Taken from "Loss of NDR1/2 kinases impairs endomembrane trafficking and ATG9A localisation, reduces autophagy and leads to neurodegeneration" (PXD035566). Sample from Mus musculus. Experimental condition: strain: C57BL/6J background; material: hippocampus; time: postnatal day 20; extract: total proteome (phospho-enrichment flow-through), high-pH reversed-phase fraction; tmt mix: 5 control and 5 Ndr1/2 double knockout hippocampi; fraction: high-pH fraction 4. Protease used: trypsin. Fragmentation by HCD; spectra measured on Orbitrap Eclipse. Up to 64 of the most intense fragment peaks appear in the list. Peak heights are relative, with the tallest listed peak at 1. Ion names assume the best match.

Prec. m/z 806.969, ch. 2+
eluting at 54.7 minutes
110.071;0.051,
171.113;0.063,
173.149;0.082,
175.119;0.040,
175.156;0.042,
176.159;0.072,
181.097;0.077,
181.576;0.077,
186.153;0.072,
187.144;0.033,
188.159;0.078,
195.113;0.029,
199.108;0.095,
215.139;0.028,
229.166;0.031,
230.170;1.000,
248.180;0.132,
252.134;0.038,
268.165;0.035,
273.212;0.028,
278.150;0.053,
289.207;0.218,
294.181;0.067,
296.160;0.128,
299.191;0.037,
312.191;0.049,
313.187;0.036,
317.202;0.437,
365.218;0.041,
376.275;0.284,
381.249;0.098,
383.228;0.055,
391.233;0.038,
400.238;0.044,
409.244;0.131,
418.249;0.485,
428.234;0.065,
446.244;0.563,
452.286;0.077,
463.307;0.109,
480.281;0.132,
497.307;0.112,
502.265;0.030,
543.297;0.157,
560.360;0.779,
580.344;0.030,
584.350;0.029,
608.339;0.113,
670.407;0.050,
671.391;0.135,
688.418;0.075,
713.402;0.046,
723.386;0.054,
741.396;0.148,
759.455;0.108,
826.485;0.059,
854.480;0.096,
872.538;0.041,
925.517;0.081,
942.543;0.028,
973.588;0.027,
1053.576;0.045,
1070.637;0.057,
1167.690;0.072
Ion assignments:
mz,ion
376.275,y1 +K[TMT6plex]
463.307,y2 +S
560.360,y3 +P
688.418,y4 +Q
759.455,y5 +A
872.538,y6 +L
973.588,y7 +T
1070.637,y8 +P
1167.690,y9 +P
584.350,y9^2+
317.202,b1 +[TMT6plex]-S
446.244,b2 +E
543.297,b3 +P
741.396,b5 +PT
854.480,b6 +L
925.517,b7 +A
1053.576,b8 +Q
670.407,y4-H2O
671.391,y4-NH3
428.234,b2-H2O
723.386,b5-H2O
289.207,a1
418.249,a2
713.402,a5
826.485,a6
171.113,internal PT-CO
181.097,internal PT-H2O
187.144,internal TL-CO
195.113,internal PP
199.108,internal PT
215.139,internal TL
278.150,internal PPT-H2O
294.181,internal PTL-H2O
296.160,internal PPT
312.191,internal PTL
313.187,internal LAQ
383.228,internal PTLA
409.244,internal PPTL
480.281,internal PPTLA
608.339,internal PPTLAQ
230.170,intact tag
Possible peptides:
  [TMT6plex]-SEPPTLAQPSK[TMT6plex] (prob. 99%)
Chemical formula: C66[13C]8H123N15[15N]2O22
Intensity explained: 83%
Backbone bonds with an ion: 10 of 10
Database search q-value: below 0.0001
Measured neutral mass: 1611.923 Da
Stretches of unproven order: none